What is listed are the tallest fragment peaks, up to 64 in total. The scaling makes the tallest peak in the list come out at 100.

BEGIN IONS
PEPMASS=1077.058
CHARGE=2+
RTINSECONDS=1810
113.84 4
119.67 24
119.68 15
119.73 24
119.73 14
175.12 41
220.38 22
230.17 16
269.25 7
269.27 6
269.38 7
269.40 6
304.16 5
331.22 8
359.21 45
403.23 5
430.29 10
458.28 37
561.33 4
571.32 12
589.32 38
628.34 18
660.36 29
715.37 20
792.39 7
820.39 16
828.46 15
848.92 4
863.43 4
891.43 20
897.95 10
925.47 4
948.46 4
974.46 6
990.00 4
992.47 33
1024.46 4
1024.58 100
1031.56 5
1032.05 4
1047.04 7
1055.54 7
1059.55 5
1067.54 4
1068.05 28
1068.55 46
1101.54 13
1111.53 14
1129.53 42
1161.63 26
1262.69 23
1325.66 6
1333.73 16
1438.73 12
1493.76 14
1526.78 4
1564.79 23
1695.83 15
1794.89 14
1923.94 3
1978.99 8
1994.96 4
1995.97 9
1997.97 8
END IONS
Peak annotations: 175.12 -> y1, 230.17 -> whole tag, 304.16 -> y2, 331.22 -> a1, 359.21 -> b1, 403.23 -> y3, 430.29 -> a2, 458.28 -> b2, 561.33 -> a3, 571.32 -> y5, 589.32 -> b3, 628.34 -> y6, 660.36 -> b4, 715.37 -> y7, 792.39 -> a5, 820.39 -> b5, 828.46 -> y8, 863.43 -> a6, 891.43 -> b6, 897.95 -> y17(2+), 925.47 -> b16(2+), 974.46 -> b7-H2O, 990.00 -> b17(2+), 992.47 -> b7, 1024.58 -> y10, 1068.05 -> precursor-H2O(2+), 1068.55 -> precursor-NH3(2+), 1101.54 -> a8, 1111.53 -> b8-H2O, 1129.53 -> b8, 1161.63 -> y11, 1262.69 -> y12, 1325.66 -> b10, 1333.73 -> y13, 1438.73 -> b11, 1493.76 -> y14, 1564.79 -> y15, 1695.83 -> y16, 1794.89 -> y17, 1978.99 -> b17
What it could be:
1. (tmt)-EVMAC(cam)ATHPVLSGPAVER, confident
Mods: a TMT 6/10/11-plex tag on the N-terminus and carbamidomethylation on C5; Monoisotopic mass: 2152.0972 Da; Share of listed intensity explained: 80%; Bonds covered: 15 of 17; Source protein: Ribose-phosphate pyrophosphokinase (prs, A0A6P1ZM53); Protein positions: 241-258

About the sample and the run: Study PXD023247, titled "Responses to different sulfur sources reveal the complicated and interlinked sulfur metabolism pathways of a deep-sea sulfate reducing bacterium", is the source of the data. Species sampled: Oceanidesulfovibrio marinus. Recorded for this sample: run type: fraction series; strain: CS1; material: cells. Proteins were cut into peptides with trypsin. Instrument used: Q Exactive Plus. Fragmentation used: HCD.